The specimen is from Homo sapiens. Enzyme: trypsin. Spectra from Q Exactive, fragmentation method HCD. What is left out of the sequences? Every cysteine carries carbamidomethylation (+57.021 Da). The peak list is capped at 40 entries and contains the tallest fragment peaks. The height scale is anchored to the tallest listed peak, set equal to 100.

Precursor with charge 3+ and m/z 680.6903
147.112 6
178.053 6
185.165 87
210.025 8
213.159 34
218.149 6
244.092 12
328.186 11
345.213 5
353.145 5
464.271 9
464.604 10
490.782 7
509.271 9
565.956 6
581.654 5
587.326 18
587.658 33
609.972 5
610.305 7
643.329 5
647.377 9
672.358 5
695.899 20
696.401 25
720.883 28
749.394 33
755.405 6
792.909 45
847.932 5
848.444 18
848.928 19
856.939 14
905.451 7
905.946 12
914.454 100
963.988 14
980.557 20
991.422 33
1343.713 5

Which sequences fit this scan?
LVDQSGPPHEPKFVYQAK
Confidence: confident
Next best: -

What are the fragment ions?
y1+ at 147.112 | y2+ at 218.149 | y4+ at 509.271 | y6+ at 755.405 | y8+ at 980.557 | y8++ at 490.782 | y11+ at 1343.713 | y11++ at 672.358 | y12++ at 720.883 | y13++ at 749.394 | y14++ at 792.909 | y15++ at 856.939 | y16++ at 914.454 | y16+++ at 609.972 | y17++ at 963.988 | b2+ at 213.159 | b3+ at 328.186 | b12++ at 643.329 | b15++ at 847.932 | y16-H2O++ at 905.451 | y16-NH3++ at 905.946 | a2+ at 185.165 | int. DQ at 244.092 | y16+++ M+1 at 610.305